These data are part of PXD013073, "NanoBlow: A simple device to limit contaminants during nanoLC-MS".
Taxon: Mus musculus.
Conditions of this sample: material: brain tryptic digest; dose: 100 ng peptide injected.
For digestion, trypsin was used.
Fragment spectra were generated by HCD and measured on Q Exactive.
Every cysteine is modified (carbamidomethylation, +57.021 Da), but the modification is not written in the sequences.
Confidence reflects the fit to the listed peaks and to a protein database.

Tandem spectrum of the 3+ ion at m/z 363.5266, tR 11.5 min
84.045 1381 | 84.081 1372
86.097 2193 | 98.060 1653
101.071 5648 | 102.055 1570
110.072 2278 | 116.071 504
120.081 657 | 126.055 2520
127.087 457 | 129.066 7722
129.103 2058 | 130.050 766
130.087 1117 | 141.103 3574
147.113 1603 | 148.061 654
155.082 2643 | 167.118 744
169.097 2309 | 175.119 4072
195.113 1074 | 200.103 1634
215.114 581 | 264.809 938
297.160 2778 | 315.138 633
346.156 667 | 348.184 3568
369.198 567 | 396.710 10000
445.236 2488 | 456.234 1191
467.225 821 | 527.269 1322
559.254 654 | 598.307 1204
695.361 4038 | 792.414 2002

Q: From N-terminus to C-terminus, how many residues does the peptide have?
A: A total of 12 residues.

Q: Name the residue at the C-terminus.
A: Arginine (R)

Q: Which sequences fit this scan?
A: GAAPPPAASGHR
Match probability: 99%

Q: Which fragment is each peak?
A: a2 at 101.071, H immonium at 110.072, b2 at 129.066, int(AP-CO) at 141.103, int(PP-CO) at 167.118, int(AP) at 169.097, y1 at 175.119, int(PP) at 195.113, b3 at 200.103, b4 at 297.160, y7++ at 348.184, y3 at 369.198, y8++ at 396.710, y9++ at 445.236, y4 at 456.234, y5 at 527.269, y6 at 598.307, y7 at 695.361, y8 at 792.414